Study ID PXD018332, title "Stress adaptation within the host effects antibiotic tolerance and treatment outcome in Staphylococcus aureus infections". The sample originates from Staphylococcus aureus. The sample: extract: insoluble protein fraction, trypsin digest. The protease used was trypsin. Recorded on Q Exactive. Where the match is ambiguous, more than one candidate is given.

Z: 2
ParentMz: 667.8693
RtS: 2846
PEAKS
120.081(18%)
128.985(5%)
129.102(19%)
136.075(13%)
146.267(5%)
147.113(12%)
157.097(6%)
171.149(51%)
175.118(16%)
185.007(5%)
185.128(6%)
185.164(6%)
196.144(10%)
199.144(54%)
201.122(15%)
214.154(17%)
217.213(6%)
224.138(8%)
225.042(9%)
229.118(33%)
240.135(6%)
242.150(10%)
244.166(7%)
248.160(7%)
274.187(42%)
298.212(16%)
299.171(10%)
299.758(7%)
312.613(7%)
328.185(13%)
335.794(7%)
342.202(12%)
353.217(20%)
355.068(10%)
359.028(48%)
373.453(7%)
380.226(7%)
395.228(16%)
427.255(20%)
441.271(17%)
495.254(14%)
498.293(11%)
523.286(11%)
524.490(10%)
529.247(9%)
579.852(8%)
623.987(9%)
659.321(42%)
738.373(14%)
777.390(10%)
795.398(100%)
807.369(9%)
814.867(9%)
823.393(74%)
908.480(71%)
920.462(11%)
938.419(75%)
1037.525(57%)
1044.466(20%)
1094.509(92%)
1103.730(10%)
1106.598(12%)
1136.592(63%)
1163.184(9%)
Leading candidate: VVVELGTNGAFTK (prob. 0.99)
Formula: C60H99N15O19
Monoisotopic mass: 1333.7242 Da
Explained intensity: 43%
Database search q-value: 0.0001
Protein match: O-acetyltransferase OatA (oatA, Q99R71)
Protein positions: 500-512
Neutral mass: 1333.724 Da
Residues whose order the peaks leave open: T7-N8, G9-A10
Annotated peaks: 147.113 [y1+], 248.160 [y2+], 395.228 [y3+], 523.286 [y5+], 738.373 [y7+], 795.398 [y8+], 908.480 [y9+], 1037.525 [y10+], 1136.592 [y11+], 199.144 [b2+], 298.212 [b3+], 427.255 [b4+], 129.102 [y1-H2O+], 777.390 [y8-H2O+], 171.149 [a2+], 328.185 [int VVE], 342.202 [int VEL], 441.271 [int VVEL], 120.081 [Imm-F]